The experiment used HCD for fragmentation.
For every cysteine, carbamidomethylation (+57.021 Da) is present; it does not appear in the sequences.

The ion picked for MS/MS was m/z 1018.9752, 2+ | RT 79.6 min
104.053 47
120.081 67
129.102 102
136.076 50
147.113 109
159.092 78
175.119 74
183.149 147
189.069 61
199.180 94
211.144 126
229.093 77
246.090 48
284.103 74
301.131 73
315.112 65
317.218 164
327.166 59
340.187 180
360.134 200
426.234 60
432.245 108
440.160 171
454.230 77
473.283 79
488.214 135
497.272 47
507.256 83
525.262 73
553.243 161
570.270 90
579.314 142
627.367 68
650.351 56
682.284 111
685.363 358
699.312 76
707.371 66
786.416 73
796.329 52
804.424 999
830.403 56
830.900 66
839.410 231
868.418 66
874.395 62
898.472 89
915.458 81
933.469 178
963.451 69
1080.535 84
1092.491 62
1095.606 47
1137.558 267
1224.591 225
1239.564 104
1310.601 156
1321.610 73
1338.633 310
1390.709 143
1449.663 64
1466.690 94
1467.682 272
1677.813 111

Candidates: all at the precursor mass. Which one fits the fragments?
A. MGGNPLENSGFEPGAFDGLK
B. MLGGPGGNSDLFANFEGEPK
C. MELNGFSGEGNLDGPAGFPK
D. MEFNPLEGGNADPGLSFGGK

Answer: A
Compare the matched b and y ions: 20 for A, 3 for B, 2 for C and 1 for D.

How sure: 99%
Fragment assignments: 147.11 -> y(1); 317.22 -> y(3); 432.25 -> y(4); 579.31 -> y(5); 650.35 -> y(6); 707.37 -> y(7); 804.42 -> y(8); 933.47 -> y(9); 1080.54 -> y(10); 1137.56 -> y(11); 1224.59 -> y(12); 1338.63 -> y(13); 1467.68 -> y(14); 1677.81 -> y(16); 839.41 -> y(16)++; 189.07 -> b(2); 246.09 -> b(3); 360.13 -> b(4); 570.27 -> b(6); 699.31 -> b(7); 129.10 -> y(1)-H2O; 786.42 -> y(8)-H2O; 915.46 -> y(9)-H2O; 1321.61 -> y(13)-NH3; 1449.66 -> y(14)-H2O; 830.40 -> y(16)-H2O++; 830.90 -> y(16)-NH3++; 440.16 -> b(5)-NH3; 553.24 -> b(6)-NH3; 682.28 -> b(7)-NH3; 796.33 -> b(8)-NH3; 183.15 -> int(PL-CO); 211.14 -> int(PL); 229.09 -> int(GGN); 340.19 -> int(PLE); 454.23 -> int(NPLE); 488.21 -> int(PGAFD); 104.05 -> M immonium; 120.08 -> F immonium